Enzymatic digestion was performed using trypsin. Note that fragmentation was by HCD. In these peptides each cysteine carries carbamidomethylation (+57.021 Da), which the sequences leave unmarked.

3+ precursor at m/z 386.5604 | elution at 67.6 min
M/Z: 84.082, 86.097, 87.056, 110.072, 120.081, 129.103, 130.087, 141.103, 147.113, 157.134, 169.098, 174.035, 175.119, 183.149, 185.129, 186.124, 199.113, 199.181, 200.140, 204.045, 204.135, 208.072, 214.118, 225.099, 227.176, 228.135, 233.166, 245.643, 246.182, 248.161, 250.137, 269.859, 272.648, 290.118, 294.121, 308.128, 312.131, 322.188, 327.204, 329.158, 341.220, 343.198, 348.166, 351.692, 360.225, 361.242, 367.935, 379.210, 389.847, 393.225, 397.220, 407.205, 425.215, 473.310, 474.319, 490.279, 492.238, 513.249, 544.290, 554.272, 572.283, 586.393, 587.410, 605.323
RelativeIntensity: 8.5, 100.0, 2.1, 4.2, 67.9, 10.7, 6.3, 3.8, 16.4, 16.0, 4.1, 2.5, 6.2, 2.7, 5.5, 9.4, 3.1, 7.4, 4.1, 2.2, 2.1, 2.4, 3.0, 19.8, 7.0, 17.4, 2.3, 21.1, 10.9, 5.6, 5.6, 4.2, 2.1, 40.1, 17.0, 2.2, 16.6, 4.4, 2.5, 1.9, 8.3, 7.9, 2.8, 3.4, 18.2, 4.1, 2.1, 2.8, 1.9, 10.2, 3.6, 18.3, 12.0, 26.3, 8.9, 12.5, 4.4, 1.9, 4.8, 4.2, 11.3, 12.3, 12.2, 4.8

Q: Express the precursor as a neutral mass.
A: Using (m/z − 1.00728) × 3, the mass is 1156.659 Da.

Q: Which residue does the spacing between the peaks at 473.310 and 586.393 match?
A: The difference is 113.083, which corresponds to leucine or isoleucine (L/I), residue mass 113.084.

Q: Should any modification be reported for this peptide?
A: None.

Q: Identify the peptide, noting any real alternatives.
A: SHSIFLINVK (prob. 0.99)

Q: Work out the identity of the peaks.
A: immonium K-NH3 = 84.082, immonium L/I = 86.097, immonium N = 87.056, immonium H = 110.072, immonium F = 120.081, y1-H2O = 129.103, y1-NH3 = 130.087, y1 = 147.113, internal NV-CO = 186.124, internal LI-CO = 199.181, internal IN-CO = 200.140, internal NV = 214.118, b2 = 225.099, internal LI = 227.176, internal IN = 228.135, y2 = 246.182, b3-H2O = 294.121, b3 = 312.131, internal INV = 327.204, internal LIN = 341.220, y3-NH3 = 343.198, y3 = 360.225, a4 = 397.220, b4-H2O = 407.205, b4 = 425.215, y4 = 473.310, a5 = 544.290, b5-H2O = 554.272, b5 = 572.283, y5 = 586.393

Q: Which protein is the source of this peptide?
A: Kinesin-1 heavy chain (KIF5B, P33176), residues 204 to 213.

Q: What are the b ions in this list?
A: b2, b3, b4 and b5.